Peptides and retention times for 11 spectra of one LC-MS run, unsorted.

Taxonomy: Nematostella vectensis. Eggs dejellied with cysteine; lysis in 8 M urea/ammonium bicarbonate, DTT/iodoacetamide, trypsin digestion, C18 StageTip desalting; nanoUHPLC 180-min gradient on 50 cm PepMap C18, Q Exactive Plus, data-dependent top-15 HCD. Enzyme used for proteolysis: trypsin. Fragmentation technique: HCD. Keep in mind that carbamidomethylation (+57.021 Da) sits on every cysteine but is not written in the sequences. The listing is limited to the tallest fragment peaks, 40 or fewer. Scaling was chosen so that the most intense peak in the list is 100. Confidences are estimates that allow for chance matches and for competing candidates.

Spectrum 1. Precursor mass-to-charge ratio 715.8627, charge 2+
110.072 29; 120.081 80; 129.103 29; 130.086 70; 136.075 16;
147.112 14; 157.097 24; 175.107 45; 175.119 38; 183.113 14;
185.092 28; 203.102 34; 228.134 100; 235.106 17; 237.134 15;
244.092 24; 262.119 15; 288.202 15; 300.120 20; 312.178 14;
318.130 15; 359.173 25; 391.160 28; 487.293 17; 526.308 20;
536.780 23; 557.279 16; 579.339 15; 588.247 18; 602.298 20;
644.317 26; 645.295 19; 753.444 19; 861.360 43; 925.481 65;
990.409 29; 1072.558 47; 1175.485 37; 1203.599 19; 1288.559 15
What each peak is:
- imm. H, 110.072
- imm. F, 120.081
- y1, 175.119
- b2, 228.134
- internal DQ, 244.092
- y2, 288.202
- b3, 359.173
- y4, 526.308
- y9++, 536.780
- y10++, 602.298
- y6, 753.444
- y8, 925.481
- y9, 1072.558
- y10, 1203.599
Assignment: LNMFGDQVTHLR (0.99)
Retention time: 76.9 min

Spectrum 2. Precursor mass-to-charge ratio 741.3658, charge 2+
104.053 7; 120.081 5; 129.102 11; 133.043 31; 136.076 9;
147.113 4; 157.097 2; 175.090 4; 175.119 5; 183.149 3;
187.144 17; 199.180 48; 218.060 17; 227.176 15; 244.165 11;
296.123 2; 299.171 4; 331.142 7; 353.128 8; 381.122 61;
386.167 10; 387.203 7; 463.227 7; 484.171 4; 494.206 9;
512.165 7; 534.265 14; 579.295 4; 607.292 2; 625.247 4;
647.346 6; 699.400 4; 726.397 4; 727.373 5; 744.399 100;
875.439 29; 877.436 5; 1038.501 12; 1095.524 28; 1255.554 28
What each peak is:
- imm. M, 104.053
- imm. C(cam), 133.043
- imm. Y, 136.076
- y1, 175.119
- a2, 199.180
- internal CG, 218.060
- b2, 227.176
- internal ICG, 331.142
- internal CGY, 381.122
- b3, 387.203
- y4, 463.227
- internal ICGY, 494.206
- internal CGYM, 512.165
- y5, 534.265
- a5, 579.295
- b5, 607.292
- y6, 647.346
- y7-H2O, 726.397
- y7-NH3, 727.373
- y7, 744.399
- y8, 875.439
- y9, 1038.501
- y10, 1095.524
- y11, 1255.554
Assignment: LICGYMPIASSNR (0.99)
Retention time: 80.3 min

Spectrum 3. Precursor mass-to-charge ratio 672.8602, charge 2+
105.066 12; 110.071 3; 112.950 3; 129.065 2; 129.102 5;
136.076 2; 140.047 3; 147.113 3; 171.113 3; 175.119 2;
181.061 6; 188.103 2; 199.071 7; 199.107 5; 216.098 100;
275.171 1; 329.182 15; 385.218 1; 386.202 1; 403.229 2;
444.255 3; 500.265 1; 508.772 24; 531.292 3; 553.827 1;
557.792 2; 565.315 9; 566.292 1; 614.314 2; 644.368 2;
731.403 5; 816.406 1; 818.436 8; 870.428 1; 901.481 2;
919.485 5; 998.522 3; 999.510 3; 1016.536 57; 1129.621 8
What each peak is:
- y1-H2O, 129.102
- y1, 147.113
- internal PT-CO, 171.113
- a2, 188.103
- b2-NH3, 199.071
- internal PT, 199.107
- b2, 216.098
- y2, 275.171
- b3, 329.182
- y3-H2O, 385.218
- y3-NH3, 386.202
- y3, 403.229
- y9++, 508.772
- y4, 531.292
- y10++, 565.315
- b6, 614.314
- y5, 644.368
- y6, 731.403
- y7, 818.436
- y8-H2O, 901.481
- y8, 919.485
- y9-H2O, 998.522
- y9-NH3, 999.510
- y9, 1016.536
- y10, 1129.621
Assignment: SQLPTSSIQQQK (0.99)
Retention time: 51.4 min

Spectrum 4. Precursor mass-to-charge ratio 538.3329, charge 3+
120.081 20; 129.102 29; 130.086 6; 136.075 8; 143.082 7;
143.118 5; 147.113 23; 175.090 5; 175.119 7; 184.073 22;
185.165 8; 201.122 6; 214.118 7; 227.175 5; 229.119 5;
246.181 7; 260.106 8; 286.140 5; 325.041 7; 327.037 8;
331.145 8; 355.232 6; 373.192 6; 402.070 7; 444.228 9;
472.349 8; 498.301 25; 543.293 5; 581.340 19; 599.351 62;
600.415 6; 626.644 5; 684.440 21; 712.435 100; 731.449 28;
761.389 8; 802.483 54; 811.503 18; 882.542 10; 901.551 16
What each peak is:
- y1-H2O, 129.102
- y1-NH3, 130.086
- y1, 147.113
- internal LD-CO, 201.122
- internal LL, 227.175
- internal LD, 229.119
- y2, 246.181
- internal MQ, 260.106
- internal AMQ, 331.145
- internal QLL, 355.232
- internal MQL, 373.192
- internal AMQL, 444.228
- y4, 472.349
- b4, 498.301
- b5-H2O, 581.340
- b5, 599.351
- y5, 600.415
- a6, 684.440
- b6, 712.435
- y6, 731.449
- y7, 802.483
- b7, 811.503
- b8, 882.542
- y8, 901.551
Assignment: RLLDTLVAMQLLVK (0.99)
Retention time: 124.9 min

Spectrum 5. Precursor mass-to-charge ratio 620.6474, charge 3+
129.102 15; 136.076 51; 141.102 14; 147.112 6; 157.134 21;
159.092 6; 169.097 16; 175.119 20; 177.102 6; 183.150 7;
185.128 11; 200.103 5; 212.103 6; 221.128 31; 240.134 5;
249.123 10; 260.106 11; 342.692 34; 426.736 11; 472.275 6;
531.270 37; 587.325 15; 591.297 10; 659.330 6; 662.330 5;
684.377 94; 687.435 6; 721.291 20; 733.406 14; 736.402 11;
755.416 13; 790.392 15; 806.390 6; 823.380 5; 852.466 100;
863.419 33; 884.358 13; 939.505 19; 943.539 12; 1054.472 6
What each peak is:
- internal PA-CO, 141.102
- a2, 157.134
- internal PA, 169.097
- y1, 175.119
- b2, 185.128
- internal AQ, 200.103
- internal PN, 212.103
- internal CV, 260.106
- y6++, 342.692
- y8++, 426.736
- y5, 587.325
- b5, 591.297
- b6, 662.330
- y6, 684.377
- y7, 755.416
- b7, 790.392
- y8, 852.466
- y9, 939.505
Assignment: ALFCVAQMSPAPNNAIR (0.99)
Retention time: 94.8 min

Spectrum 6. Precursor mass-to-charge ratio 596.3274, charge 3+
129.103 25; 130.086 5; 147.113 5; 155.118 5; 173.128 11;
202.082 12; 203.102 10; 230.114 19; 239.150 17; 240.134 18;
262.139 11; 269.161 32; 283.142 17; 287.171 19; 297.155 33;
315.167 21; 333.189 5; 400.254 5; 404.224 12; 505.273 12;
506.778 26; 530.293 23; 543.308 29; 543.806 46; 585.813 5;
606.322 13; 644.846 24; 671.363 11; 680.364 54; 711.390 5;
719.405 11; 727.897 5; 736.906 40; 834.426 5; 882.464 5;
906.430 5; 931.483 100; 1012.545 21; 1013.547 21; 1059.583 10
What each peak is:
- b3, 202.082
- internal TT, 203.102
- internal TQ, 230.114
- a4, 287.171
- b4-H2O, 297.155
- b4, 315.167
- y3, 333.189
- y4, 404.224
- y5, 505.273
- y10++, 530.293
- y11-NH3++, 585.813
- y6, 606.322
- y12++, 644.846
- y13-H2O++, 671.363
- y13++, 680.364
- y7, 719.405
- b15++, 727.897
- y14++, 736.906
- y8, 834.426
- y9, 931.483
- y10, 1059.583
Assignment: GGSIIATQKPDITTAASR (0.99)
Retention time: 58.0 min

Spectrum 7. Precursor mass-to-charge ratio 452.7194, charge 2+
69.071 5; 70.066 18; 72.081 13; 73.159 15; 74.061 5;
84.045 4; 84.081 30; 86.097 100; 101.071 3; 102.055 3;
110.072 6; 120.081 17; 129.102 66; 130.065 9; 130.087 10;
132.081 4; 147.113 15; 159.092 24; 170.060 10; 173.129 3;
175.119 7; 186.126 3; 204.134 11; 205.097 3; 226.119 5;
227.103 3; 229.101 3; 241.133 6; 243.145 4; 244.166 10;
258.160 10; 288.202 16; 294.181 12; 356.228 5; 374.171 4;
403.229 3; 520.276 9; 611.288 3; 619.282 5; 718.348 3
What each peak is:
- imm. V, 72.081
- imm. K-NH3, 84.081
- y1-H2O, 129.102
- y1-NH3, 130.087
- y1, 147.113
- imm. W, 159.092
- y2-H2O, 186.126
- y2, 204.134
- a2, 258.160
- y5, 619.282
- y6, 718.348
Assignment: WVNWDGK (0.95)
Retention time: 70.0 min

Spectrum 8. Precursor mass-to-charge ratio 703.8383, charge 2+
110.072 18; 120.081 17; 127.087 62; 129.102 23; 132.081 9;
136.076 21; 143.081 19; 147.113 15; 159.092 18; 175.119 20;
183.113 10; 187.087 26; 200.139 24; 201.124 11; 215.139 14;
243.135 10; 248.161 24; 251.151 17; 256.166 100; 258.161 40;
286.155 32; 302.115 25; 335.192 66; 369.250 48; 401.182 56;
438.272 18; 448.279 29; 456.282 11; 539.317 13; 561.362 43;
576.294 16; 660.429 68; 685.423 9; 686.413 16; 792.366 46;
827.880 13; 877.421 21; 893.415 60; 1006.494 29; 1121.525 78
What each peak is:
- imm. W, 159.092
- y1, 175.119
- a2, 258.161
- b2, 286.155
- b3, 401.182
- y4, 576.294
- y6, 792.366
- y7, 893.415
- y8, 1006.494
- y9, 1121.525
Assignment: VWDLTSEQCIR (0.99)
Retention time: 82.9 min

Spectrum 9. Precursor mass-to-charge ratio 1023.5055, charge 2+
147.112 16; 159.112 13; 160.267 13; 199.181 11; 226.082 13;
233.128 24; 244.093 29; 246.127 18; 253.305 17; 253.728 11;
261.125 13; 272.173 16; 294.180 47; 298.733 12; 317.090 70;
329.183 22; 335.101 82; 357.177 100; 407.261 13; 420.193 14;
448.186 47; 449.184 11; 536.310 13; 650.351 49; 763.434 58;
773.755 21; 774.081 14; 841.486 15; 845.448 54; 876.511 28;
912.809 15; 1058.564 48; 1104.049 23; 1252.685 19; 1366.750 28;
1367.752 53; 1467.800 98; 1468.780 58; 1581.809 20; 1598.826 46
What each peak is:
- y1, 147.112
- internal NE-H2O, 226.082
- internal NE, 244.093
- y2, 294.180
- b3-H2O, 317.090
- b3, 335.101
- internal LNE, 357.177
- y3, 407.261
- a4, 420.193
- b4, 448.186
- y4, 536.310
- y5, 650.351
- y6, 763.434
- y7, 876.511
- y10, 1252.685
- y11, 1366.750
- y12, 1467.800
- y13-NH3, 1581.809
- y13, 1598.826
Assignment: SSCIMTNTQFILNELFK (0.99)
Retention time: 145.6 min

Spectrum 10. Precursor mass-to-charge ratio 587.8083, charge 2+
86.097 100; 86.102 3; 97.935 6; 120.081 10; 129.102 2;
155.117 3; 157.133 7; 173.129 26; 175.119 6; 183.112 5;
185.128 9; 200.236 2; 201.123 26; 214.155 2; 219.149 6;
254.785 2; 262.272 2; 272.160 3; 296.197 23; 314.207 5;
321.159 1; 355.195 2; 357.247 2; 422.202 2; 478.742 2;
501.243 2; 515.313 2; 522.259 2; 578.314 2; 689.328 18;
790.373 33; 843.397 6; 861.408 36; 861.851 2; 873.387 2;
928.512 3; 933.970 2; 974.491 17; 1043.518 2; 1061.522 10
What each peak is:
- imm. L/I, 86.097
- internal LA-CO, 157.133
- a2, 173.129
- y1, 175.119
- b2-H2O, 183.112
- internal LA, 185.128
- b2, 201.123
- internal SLA, 272.160
- b3-H2O, 296.197
- b3, 314.207
- y2-NH3, 321.159
- y7-H2O++, 422.202
- y8-H2O++, 478.742
- y3, 501.243
- y9-H2O++, 522.259
- y5, 689.328
- y6, 790.373
- y7-H2O, 843.397
- y7, 861.408
- y8, 974.491
- y9-H2O, 1043.518
- y9, 1061.522
Assignment: LSLATTSYYR (0.99)
Retention time: 72.2 min

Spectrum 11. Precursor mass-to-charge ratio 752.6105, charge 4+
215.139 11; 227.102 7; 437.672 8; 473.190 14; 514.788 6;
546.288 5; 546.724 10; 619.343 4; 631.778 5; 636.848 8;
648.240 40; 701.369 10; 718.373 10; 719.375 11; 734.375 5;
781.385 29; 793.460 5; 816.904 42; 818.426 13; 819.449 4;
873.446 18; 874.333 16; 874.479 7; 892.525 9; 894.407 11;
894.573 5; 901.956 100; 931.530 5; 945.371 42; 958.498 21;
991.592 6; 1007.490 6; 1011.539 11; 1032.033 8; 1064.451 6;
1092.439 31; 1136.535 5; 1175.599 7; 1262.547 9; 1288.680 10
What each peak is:
- internal PE, 227.102
- b7++, 437.672
- b8++, 473.190
- y8++, 514.788
- b9++, 546.724
- b11++, 631.778
- y10++, 636.848
- b5, 648.240
- y11++, 701.369
- y12++, 781.385
- y13++, 816.904
- y6, 818.426
- y14++, 873.446
- b7, 874.333
- y15++, 901.956
- b8, 945.371
- y16++, 958.498
- y8-NH3, 1011.539
- y17++, 1032.033
- a9, 1064.451
- b9, 1092.439
- b11, 1262.547
Assignment: RCESDPEAFIGIACEMIPLEVVCRR (0.99)
Retention time: 126.4 min